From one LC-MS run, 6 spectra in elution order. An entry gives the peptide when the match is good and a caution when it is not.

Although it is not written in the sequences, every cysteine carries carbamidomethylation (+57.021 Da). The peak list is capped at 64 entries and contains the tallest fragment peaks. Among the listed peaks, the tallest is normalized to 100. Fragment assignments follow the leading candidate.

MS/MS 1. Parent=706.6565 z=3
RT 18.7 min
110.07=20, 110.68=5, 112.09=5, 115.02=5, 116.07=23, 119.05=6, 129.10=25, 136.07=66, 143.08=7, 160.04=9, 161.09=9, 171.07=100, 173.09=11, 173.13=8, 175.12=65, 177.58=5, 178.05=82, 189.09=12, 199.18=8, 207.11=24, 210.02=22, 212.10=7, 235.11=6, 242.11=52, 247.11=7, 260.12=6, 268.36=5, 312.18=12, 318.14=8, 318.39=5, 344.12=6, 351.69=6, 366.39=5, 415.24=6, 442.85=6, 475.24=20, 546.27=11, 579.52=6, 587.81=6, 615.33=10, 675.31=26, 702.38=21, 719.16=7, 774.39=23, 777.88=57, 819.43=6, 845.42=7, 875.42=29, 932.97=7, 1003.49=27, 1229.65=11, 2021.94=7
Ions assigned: y1 +R 175.12; y2 +H 312.18; y3 +Y 475.24; y4 +A 546.27; y5 +E 675.31; y6 +V 774.39; y7 +T 875.42; y8 +Q 1003.49; b2 +ST 189.09; b3 +A 260.12; b2-H2O 171.07; b3-H2O 242.11; a2 161.09; internal TA 173.09; internal AY-CO 207.11; internal AY 235.11; imm. H 110.07; imm. R-NH3 112.09; imm. Y 136.07
Sequence: STAYTATDNSTQTVEAYHR selected as M+2
ID confidence: 0.98
Alternatives: none found
Formula: C88H134N26O35 | Calculated mass: 2114.9505 Da | Matched intensity: 56% | Bonds covered: 10 of 18 | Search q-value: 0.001 | Source protein: histidine kinase (cvnA1, O86525) | Organism: Streptomyces coelicolor

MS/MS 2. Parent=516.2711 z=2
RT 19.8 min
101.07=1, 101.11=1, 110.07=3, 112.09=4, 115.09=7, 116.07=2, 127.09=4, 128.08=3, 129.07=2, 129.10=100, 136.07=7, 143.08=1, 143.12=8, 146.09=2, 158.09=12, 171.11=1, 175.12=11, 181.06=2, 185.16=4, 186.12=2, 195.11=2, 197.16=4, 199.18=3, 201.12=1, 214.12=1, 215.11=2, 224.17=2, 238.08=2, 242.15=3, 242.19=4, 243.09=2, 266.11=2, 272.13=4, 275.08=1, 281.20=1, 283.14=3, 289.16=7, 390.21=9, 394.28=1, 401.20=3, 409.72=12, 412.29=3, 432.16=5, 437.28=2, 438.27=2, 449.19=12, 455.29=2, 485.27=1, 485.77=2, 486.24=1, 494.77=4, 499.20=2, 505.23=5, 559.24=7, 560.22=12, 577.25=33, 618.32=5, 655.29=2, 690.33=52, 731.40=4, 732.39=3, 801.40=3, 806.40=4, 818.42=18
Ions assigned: y1 +R 175.12; y3 +GG 289.16; y4 +C 449.19; y5 +Q 577.25; y6 +I 690.33; y7 +K 818.42; y7^2+ 409.72; b2 +[Carbamyl]-GI 214.12; b4 +KI 455.29; y1-NH3 158.09; y2-NH3 215.11; y3-NH3 272.13; y4-NH3 432.16; y5-NH3 560.22; y7-NH3 801.40; y7-NH3^2+ 401.20; b4-H2O 437.28; b4-NH3 438.27; a2 186.12; internal IQ 242.15; internal IK 242.19; internal CGG 275.08; imm. Q 101.07; imm. K 101.11; imm. R-NH3 112.09
Sequence: [Carbamyl]-GIKIQCGGR
ID confidence: 0.85
Alternatives: none found
Formula: C41H74N16O13S | Calculated mass: 1030.5342 Da | Precursor error: -6.3 ppm | Matched intensity: 48% | Bonds covered: 6 of 8 | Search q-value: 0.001 | Source protein: Small ribosomal subunit protein uS3 (rpsC, Q9L0D4) | Organism: Streptomyces coelicolor

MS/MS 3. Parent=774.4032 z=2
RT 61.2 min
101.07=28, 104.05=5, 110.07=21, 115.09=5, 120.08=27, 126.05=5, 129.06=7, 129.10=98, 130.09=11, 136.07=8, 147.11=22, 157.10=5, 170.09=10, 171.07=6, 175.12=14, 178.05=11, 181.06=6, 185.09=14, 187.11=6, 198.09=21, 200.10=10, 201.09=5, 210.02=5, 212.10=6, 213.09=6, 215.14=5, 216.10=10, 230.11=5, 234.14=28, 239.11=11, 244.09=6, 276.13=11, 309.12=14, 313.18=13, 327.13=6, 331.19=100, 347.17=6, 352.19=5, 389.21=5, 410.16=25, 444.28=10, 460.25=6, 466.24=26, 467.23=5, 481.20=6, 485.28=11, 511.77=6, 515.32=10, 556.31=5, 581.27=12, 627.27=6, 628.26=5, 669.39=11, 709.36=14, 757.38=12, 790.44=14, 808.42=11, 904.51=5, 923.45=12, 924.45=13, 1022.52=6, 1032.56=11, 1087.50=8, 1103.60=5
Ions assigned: y1 +K 147.11; y2 +S 234.14; y3 +P 331.19; y4 +L 444.28; y5 +A 515.32; y7 +FQ 790.44; y9 +Q[Deamidated]L 1032.56; y10 +A 1103.60; b2 +QS 216.10; y1-H2O 129.10; y1-NH3 130.09; y3-H2O 313.18; b2-H2O 198.09; b3-NH3 327.13; b6-H2O 627.27; b6-NH3 628.26; b10-NH3 1087.50; a1 101.07; internal FQA 347.17; internal LFQ 389.21; internal LFQA 460.25; imm. F 120.08
Sequence: QSQTAQ[Deamidated]LFQALPSK
ID confidence: 0.85
Alternatives: QSQTAQLFQ[Deamidated]ALPSK [0.10]
Formula: C68H110N18O23 | Calculated mass: 1546.7991 Da | Precursor error: -4.7 ppm | Matched intensity: 53% | Bonds covered: 9 of 13 | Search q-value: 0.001 | Source protein: Large ribosomal subunit protein uL10 (rplJ, P41103) | Organism: Streptomyces coelicolor

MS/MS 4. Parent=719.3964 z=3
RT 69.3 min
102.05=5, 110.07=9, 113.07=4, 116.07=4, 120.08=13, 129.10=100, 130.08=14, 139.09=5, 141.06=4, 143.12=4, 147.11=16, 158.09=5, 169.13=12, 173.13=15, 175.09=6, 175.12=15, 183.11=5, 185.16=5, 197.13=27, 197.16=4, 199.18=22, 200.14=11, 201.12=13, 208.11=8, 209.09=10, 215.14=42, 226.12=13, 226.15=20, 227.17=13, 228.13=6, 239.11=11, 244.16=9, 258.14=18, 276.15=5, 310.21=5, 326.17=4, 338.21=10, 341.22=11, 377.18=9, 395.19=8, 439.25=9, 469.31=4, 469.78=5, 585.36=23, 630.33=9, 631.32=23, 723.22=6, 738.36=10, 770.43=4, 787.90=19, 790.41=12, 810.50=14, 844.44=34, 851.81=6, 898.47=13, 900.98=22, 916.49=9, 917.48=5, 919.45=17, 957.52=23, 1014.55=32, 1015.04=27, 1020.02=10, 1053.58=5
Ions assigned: y1 +R 175.12; y7 790.41; y8 +E 919.45; y11^2+ +RAD 631.32; y13^2+ +VD 738.36; y14^2+ +V 787.90; y15^2+ +L 844.44; y16^2+ +L 900.98; y17^2+ +L 957.52; y18^2+ +N 1014.55; b4 469.31; y1-NH3 158.09; y5-H2O 630.33; b2-NH3 226.12; b2-H2O^2+ 113.07; b3-H2O 338.21; b4-H2O^2+ 226.15; internal NLL 341.22; imm. E 102.05
Sequence: KNLLLVVDRADEAAW[Oxidation]LSAR
ID confidence: 0.70
Alternatives: none found

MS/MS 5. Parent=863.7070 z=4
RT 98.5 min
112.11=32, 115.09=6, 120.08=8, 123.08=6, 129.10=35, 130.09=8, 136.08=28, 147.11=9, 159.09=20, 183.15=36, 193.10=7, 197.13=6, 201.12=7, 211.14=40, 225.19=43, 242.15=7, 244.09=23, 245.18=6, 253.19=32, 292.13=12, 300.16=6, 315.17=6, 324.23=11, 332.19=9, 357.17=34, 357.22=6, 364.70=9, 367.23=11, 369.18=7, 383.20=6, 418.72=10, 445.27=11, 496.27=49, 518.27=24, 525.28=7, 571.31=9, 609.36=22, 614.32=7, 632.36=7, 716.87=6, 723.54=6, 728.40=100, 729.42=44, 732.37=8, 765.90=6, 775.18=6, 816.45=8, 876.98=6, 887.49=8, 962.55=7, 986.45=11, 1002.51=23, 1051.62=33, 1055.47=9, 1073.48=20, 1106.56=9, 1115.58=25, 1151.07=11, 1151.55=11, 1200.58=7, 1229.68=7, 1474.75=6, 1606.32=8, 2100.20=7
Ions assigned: y1 +K 147.11; y3 +QG 332.19; y4 +W 518.27; y6 +PL 728.40; y6^2+ 364.70; y9 +PLI 1051.62; b10 986.45; b11 +S 1073.48; b22^2+ 1151.07; b23^2+ +V 1200.58; y1-H2O 129.10; y1-NH3 130.09; y3-NH3 315.17; y5-NH3 614.32; b11-H2O 1055.47; internal PLI 324.23; internal IQD 357.17; internal PLWQ 525.28; imm. W 159.09
Sequence: GEADRLSAADSLTEIQDITAKDVPLIPLWQGK selected as M+1
ID confidence: 0.90
Alternatives: none found
Formula: C152H248N40O51 | Calculated mass: 3449.8042 Da | Matched intensity: 36% | Bonds covered: 8 of 31 | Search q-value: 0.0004 | Source protein: Lipoprotein oligopeptide binding protein (SCO1655, Q9RJ53) | Organism: Streptomyces coelicolor

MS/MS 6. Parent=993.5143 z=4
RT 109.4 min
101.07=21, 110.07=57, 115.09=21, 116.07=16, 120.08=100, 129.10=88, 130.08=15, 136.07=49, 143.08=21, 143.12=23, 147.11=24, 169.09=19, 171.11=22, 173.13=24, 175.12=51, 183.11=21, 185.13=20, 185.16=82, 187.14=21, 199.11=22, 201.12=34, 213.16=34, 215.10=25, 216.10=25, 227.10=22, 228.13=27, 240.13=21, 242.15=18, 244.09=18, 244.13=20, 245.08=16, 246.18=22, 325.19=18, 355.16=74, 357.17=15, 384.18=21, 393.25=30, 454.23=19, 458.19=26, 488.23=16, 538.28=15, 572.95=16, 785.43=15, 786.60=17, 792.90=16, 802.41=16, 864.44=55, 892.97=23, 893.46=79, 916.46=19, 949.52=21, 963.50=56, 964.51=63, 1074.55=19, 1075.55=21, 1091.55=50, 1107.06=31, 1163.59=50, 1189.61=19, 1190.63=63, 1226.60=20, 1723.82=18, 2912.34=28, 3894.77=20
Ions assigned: y1 +K 147.11; y2 +V 246.18; y3 +F 393.25; y7 864.44; y8 +V 963.50; y9 +Q 1091.55; y10 +V 1190.63; b2 +VD 215.10; b20^2+ 1107.06; b21^2+ +I 1163.59; y1-H2O 129.10; y1-NH3 130.08; b31-NH3^2+ 1723.82; internal PEQ 355.16; internal EQV 357.17; internal VNDE 458.19; imm. Q 101.07; imm. H 110.07; imm. F 120.08; y8 isotope 964.51
Sequence: VDEGIEGLVHISELAERHVEIPEQVVQVNDEIFVK selected as M+2
ID confidence: 0.80
Alternatives: VDEGIEGLVHISELAERHVEIPEQ[Deamidated]VVQVNDEIFVK selected as M+1 [0.10]
Source protein: Small ribosomal subunit protein bS1 (rpsA, Q9S2K5) | Organism: Streptomyces coelicolor

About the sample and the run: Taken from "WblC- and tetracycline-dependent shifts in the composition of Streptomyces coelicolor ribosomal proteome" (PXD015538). The sample derives from Streptomyces coelicolor A3(2). The study tests whether the antibiotic-responsive transcription factor WblC (WhiB7) changes the protein composition of ribosomes during tetracycline stress in Streptomyces coelicolor. 70S ribosome fractions from untreated wild type, tetracycline-treated wild type and tetracycline-treated ΔwblC cells were compared by label-free quantitative proteomics. The sample: strain: A3(2); material: 70S ribosome fraction; genotype: wblC deletion mutant; treatment: tetracycline; dose: 0.25 µg/ml; time: 2 h. The protease here was trypsin. Fragmentation was carried out by HCD, with Q Exactive as the instrument.